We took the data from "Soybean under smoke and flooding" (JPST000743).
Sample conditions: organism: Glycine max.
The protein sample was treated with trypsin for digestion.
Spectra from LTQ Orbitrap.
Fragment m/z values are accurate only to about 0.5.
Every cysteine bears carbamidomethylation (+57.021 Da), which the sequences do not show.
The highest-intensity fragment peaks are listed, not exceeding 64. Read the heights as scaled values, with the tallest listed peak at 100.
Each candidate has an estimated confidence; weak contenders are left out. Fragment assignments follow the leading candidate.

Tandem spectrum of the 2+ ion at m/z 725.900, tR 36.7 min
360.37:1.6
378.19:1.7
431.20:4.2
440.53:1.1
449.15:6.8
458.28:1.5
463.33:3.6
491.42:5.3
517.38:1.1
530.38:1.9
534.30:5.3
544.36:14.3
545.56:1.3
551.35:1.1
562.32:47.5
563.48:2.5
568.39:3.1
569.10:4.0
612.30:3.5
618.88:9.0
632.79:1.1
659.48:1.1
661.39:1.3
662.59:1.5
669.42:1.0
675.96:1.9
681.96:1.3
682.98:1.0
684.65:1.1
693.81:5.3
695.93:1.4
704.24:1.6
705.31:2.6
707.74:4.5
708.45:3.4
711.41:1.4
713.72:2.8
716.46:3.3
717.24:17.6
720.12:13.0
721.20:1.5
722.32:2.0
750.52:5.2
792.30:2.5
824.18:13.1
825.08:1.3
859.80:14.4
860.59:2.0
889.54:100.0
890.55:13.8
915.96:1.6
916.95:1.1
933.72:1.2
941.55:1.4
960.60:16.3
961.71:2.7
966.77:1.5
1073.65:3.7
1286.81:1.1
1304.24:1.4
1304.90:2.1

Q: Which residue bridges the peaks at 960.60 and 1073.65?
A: The observed gap, 113.05, agrees with the residue mass of leucine or isoleucine (L/I), 113.08.

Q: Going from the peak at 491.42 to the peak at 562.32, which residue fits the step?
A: The spacing of 70.90 matches alanine (A), whose residue mass is 71.04.

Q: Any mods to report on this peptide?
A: No reportable modification.

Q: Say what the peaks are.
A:
- 889.54: y(8)+
- 960.60: y(9)+ +A
- 1073.65: y(10)+ +I
- 618.88: y(11)++ +Y
- 491.42: b(4)+
- 562.32: b(5)+ +A
- 1304.90: b(12)+
- 544.36: b(5)-H2O+
- 463.33: a(4)+
- 534.30: a(5)+
- 717.24: p-H2O++
- 545.56: b(5)-H2O+ isotope
- 563.48: b(5)+ isotope
- 890.55: y(8)+ isotope
- 961.71: y(9)+ isotope

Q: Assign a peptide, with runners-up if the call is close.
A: ITYIAPPGQYSIK 0.99